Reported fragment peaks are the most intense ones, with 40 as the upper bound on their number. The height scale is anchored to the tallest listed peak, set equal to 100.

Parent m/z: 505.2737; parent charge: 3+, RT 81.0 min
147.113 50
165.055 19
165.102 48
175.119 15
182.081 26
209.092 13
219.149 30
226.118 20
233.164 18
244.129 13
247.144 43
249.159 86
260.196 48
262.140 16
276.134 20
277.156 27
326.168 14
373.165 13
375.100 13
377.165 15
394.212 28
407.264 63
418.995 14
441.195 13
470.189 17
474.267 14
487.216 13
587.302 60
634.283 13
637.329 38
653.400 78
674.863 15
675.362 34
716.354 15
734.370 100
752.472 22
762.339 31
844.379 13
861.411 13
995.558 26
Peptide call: FQDKDQVFVFLK
Probability: 99%
Theoretical neutral mass: 1512.7977 Da
Share of listed intensity explained: 42%
Bonds covered: 8 of 11
Measured neutral mass: 1512.799 Da
Stretches of unproven order: F1-Q2, D3-K4, F8-V9
Marked peaks:
147.113  y1
260.196  y2
276.134  b2
373.165  b6-NH3^2+
394.212  int. FVF
407.264  y3
474.267  int. QVFV
487.216  int. QDKD
634.283  b5
653.400  y5
674.863  y11-H2O^2+
675.362  y11-NH3^2+
752.472  y6
762.339  b6
844.379  b7-NH3
861.411  b7
995.558  y8

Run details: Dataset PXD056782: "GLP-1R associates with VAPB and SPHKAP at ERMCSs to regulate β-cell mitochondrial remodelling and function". Species sampled: Rattus norvegicus. Conditions of this sample: material: beta cell line (insulinoma cells); extract: anti-FLAG co-immunoprecipitate, on-bead tryptic digest. Enzyme used for proteolysis: trypsin. Setup: Q Exactive, HCD.